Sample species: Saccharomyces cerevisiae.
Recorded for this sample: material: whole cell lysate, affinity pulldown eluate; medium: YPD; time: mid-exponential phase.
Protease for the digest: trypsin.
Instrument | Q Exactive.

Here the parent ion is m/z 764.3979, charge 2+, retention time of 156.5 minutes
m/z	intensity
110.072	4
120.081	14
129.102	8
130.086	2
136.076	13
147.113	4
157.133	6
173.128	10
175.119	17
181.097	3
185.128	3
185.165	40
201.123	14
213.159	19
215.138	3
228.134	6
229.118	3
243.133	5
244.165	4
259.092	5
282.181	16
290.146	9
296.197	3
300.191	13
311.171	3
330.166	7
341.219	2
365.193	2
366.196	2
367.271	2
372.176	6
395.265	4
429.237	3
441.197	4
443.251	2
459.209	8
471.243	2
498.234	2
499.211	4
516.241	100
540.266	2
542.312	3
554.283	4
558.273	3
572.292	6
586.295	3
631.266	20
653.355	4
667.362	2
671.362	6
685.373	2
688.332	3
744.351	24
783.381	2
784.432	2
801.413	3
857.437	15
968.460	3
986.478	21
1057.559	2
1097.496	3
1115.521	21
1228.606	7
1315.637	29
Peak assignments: 173.128 (internal IS-CO); 175.119 (y1); 185.165 (a2); 201.123 (internal IS); 213.159 (b2); 215.138 (internal LE-CO); 229.118 (internal LD); 243.133 (internal LE); 259.092 (internal EE); 282.181 (b3-H2O); 290.146 (y2); 300.191 (b3); 330.166 (internal SLE); 372.176 (internal LEE); 395.265 (b4-H2O); 443.251 (internal ISLE); 459.209 (internal SLEE); 471.243 (internal EILD); 498.234 (y4-H2O); 499.211 (y4-NH3); 516.241 (y4); 631.266 (y5); 653.355 (b6-H2O); 671.362 (b6); 744.351 (y6); 857.437 (y7); 968.460 (y8-H2O); 986.478 (y8); 1115.521 (y9); 1228.606 (y10); 1315.637 (y11)
Candidates:
#1 VISLEEILDPEDR, probability 99%
Mods: none | Theoretical neutral mass: 1526.7828 Da | Error: -1.0 ppm | Intensity explained: 77% | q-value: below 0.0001 | Taxon: Saccharomyces cerevisiae | Precursor neutral mass: 1526.781 Da